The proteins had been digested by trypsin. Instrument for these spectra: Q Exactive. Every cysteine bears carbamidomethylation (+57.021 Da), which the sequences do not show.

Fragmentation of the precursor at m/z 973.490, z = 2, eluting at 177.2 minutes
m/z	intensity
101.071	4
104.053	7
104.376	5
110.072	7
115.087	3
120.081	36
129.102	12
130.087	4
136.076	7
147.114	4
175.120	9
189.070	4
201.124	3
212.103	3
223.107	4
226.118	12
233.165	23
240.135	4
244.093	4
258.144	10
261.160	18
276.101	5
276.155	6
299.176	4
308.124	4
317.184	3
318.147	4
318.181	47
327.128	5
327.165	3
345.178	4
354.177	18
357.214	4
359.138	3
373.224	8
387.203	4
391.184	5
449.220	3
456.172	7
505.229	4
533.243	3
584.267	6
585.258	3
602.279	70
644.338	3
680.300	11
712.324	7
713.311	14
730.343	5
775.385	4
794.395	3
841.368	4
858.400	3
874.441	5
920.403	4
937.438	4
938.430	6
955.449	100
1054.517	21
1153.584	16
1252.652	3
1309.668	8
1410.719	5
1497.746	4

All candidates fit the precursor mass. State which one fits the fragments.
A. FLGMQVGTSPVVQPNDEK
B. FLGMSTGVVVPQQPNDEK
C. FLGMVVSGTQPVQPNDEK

B = FLGMSTGVVVPQQPNDEK. Matched b and y ions: 10 for A, 17 for B and 11 for C.

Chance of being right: 99%
Ion assignments: 955.45 y8, 602.28 y5, 318.18 b3, 120.08 imm F, 233.17 a2, 1054.52 y9, 354.18 int. PQQ, 261.16 b2, 1153.58 y10, 713.31 y6-NH3, 129.10 y1-H2O, 226.12 int. PQ, 680.30 int. PQQPND, 258.14 y2-H2O, 1309.67 y12, 104.05 imm M, 712.32 y6-H2O, 456.17 int. PNDE, 938.43 y8-NH3, 584.27 y5-H2O, 276.16 y2, 730.34 y6, 1410.72 y13, 276.10 int. GMS, 874.44 b9-H2O, 327.13 int. PND, 391.18 y3, 1497.75 y14, 147.11 y1, 775.39 b8-H2O, 841.37 y7-NH3, 101.07 imm Q, 345.18 int. STGV, 937.44 y8-H2O, 189.07 int. GM, 505.23 y4, 357.21 int. TGVV, 130.09 y1-NH3, 1252.65 y11, 212.10 int. PN, 585.26 y5-NH3, 449.22 b4, 858.40 y7